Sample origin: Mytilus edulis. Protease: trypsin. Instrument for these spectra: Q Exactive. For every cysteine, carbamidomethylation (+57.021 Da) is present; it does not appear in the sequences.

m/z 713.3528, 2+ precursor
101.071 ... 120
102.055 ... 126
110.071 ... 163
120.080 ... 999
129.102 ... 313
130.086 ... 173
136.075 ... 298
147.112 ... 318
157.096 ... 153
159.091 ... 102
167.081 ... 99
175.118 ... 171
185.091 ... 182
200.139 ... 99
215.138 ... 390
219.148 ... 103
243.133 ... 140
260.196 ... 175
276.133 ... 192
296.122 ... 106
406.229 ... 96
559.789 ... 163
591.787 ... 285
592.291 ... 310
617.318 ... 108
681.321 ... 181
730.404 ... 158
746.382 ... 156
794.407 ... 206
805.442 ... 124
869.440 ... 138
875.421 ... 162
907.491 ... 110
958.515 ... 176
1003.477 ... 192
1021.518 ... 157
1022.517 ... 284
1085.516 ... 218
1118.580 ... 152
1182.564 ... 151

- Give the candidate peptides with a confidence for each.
  AGFQDIIM[Oxidation]QGTTK
Confidence: near certain

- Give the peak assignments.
  101.07 (a2); 120.08 (immonium F); 129.10 (y1-H2O); 130.09 (y1-NH3); 147.11 (y1); 276.13 (b3); 406.23 (y4); 681.32 (y6); 730.40 (y7-CH4SO); 794.41 (y7); 907.49 (y8); 958.52 (y9-CH4SO); 1022.52 (y9)